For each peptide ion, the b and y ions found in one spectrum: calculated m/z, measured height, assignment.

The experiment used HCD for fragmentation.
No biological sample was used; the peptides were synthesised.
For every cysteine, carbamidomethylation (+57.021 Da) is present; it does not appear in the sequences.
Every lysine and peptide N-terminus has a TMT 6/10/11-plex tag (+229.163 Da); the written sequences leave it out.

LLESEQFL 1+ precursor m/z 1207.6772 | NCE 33
343.254 88 b1
456.338 62 b2
585.381 89 b3
672.413 47 b4
801.456 92 b5
929.514 100 b6
1076.583 48 b7

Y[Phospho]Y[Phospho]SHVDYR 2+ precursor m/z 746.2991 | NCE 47
175.119 38 y1
338.182 100 y2
453.209 5 y3
470.664 3 b4^2
473.200 17 b1
552.278 2 y4
577.712 1 b6^2
689.337 1 y5
716.230 5 b2
803.262 4 b3
940.320 1 b4

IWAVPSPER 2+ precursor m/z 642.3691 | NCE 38
175.119 97 y1
304.162 2 y2
343.254 100 b1
401.214 14 y3
488.246 3 y4
529.334 37 b2
585.299 48 y5
600.371 84 b3
684.367 13 y6
699.439 66 b4
755.405 23 y7
796.492 1 b5
883.524 10 b6
941.484 55 y8
1109.619 6 b8

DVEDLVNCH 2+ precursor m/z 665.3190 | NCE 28
156.077 100 y1
316.107 53 y2
345.197 8 b1
430.150 57 y3
444.266 5 b2
529.219 10 y4
573.308 11 b3
642.303 45 y5
688.335 81 b4
757.330 3 y6
801.419 58 b5
886.372 2 y7
900.488 70 b6
985.441 3 y8
1014.531 49 b7
1174.561 40 b8

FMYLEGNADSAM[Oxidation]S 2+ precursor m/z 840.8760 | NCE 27
253.085 77 y2
324.122 18 y3
508.279 16 b2
671.342 36 b3
784.427 100 b4
913.469 62 b5
970.491 28 b6
1084.533 25 b7
1155.571 26 b8
1270.598 24 b9
1428.667 26 b11

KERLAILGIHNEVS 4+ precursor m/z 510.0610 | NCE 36
106.050 7 y1
205.118 6 y2
291.529 2 b3^3
352.903 2 b5^3
358.739 1 b2^2
390.597 2 b6^3
428.292 5 b7^3
436.790 2 b3^2
447.299 38 b8^3
484.994 97 b9^3
528.850 2 b5^2
530.680 45 b10^3
568.694 37 b11^3
585.392 5 b6^2
611.709 19 b12^3
641.934 4 b7^2
670.445 100 b8^2
726.987 84 b9^2
795.516 2 b10^2